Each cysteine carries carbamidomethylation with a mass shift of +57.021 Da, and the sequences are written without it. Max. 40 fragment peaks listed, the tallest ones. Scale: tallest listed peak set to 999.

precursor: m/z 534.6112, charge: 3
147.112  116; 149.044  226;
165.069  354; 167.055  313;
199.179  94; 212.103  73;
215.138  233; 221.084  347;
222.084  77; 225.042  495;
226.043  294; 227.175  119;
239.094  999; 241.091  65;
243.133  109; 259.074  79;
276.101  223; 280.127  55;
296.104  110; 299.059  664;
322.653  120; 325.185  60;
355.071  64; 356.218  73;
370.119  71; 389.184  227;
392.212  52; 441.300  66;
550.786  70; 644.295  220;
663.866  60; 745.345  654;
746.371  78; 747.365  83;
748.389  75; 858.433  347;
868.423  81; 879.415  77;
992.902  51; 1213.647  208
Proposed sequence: M[Oxidation]QLLEIITHDGTSK
How sure: 99%
Next best: nothing close
Modifications: oxidation on M1 | Monoisotopic mass: 1600.8131 Da | Precursor mass error: -0.8 ppm | Matched intensity: 33% | Observed mass: 1600.812 Da | Order taken from the database: M1-Q2, E5-I6, H9-D10, G11-S13
Annotated peaks: {"y1": 147.112, "b2-CH4SO": 212.103, "b2-NH3": 259.074, "b2": 276.101, "y6^2+": 322.653, "b3-CH4SO": 325.185, "internal-LLE": 356.218, "b3": 389.184, "y4": 392.212, "y10^2+": 550.786, "y6": 644.295, "y12^2+": 663.866, "y7": 745.345, "y8": 858.433, "y11": 1213.647}

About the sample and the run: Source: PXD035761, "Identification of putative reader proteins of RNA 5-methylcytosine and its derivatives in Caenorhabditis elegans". Sample organism: Caenorhabditis elegans. Recorded for this sample: material: whole worm lysate, RNA bait pulldown; time: gravid adult; medium: NGM plates with E. coli HB101. The peptides result from digestion with trypsin. Instrument for these spectra: Q Exactive. Fragment peaks have been charge-reduced to 1+ wherever their charge could be determined.